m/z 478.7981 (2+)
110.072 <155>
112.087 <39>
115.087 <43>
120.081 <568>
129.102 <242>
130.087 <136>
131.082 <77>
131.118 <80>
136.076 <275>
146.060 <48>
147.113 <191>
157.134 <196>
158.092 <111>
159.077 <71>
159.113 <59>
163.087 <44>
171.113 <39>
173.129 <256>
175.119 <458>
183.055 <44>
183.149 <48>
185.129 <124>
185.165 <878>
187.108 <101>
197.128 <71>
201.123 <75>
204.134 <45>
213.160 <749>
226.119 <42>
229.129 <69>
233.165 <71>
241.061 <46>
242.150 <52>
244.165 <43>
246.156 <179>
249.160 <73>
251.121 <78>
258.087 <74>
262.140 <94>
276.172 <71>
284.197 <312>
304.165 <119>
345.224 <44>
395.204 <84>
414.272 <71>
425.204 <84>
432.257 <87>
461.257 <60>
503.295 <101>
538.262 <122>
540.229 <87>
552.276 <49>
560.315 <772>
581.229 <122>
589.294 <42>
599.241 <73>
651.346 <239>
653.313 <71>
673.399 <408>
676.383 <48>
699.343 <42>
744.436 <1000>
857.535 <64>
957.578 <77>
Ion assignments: 744.436 -> y8 | 185.165 -> a2 | 560.315 -> y6 | 213.160 -> b2 | 175.119 -> y1 | 673.399 -> y7 | 284.197 -> b3 | 157.134 -> LA-CO internal | 246.156 -> y2 | 185.129 -> LA internal | 158.092 -> y1-NH3 | 187.108 -> SV internal | 503.295 -> y5 | 432.257 -> y4 | 131.082 -> AS-CO internal | 159.077 -> AS internal | 229.129 -> y2-NH3 | 159.113 -> SV-CO internal | 242.150 -> ALG internal | 345.224 -> y3 | 112.087 -> imm(R-NH3) | 171.113 -> LG internal
Proposed peptide: VLALGASVAR, 0.99
Elemental formula: C42H77N13O12
Calculated mass: 955.5815 Da
Cleavages seen: 8 of 9
From protein: Ribosome biogenesis protein BOP1 homolog (LOC118267906, A0A9R0ETG4)
Location: 516-525
Residues the ladder does not order: V1-L2

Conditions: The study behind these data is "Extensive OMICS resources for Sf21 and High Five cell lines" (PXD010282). Organisms in this study: Spodoptera frugiperda and Trichoplusia ni. The proteins underwent trypsin digestion. Fragment m/z values are singly charged equivalents where a charge could be assigned, and as recorded otherwise.